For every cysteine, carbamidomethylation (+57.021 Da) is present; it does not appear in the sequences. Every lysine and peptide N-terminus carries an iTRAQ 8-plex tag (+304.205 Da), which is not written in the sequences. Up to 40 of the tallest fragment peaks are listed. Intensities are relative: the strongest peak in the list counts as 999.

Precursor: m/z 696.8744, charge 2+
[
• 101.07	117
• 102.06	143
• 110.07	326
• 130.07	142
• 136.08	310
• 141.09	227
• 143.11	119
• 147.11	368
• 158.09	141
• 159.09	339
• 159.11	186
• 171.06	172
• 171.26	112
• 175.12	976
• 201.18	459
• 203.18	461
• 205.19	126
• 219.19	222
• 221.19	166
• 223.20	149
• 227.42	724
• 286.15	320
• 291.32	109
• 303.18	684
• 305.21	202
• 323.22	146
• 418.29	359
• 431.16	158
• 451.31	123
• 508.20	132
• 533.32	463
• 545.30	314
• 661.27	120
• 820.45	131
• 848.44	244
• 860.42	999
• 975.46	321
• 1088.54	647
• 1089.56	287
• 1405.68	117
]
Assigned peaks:
y6	860.42
y1	175.12
y2	303.18
b2	533.32
b1	418.29
imm W	159.09
y7	975.46
y2-NH3	286.15
y4	545.30
b4	848.44
cleaved tag	305.21
DWE internal	431.16
imm E	102.06
y1-NH3	158.09
a4	820.45
imm Q	101.07
Hits:
  LDWELEQR, good, 95%
Formula: C55[13C]7H97N16[15N]O19
Bond coverage: 5 of 7
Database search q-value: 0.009
Source protein: THO complex subunit 5 (THOC5, A0A8C2PNF5)
Protein's organism: Capra hircus
Neutral mass: 1391.734 Da
Residues whose order the peaks leave open: W3-E4, L5-E6

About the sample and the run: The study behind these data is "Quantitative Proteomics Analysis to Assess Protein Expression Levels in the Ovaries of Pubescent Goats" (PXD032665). In terms of species, the sample is from Capra hircus. The proteins had been digested by trypsin. What were the spectra measured on? Q Exactive HF.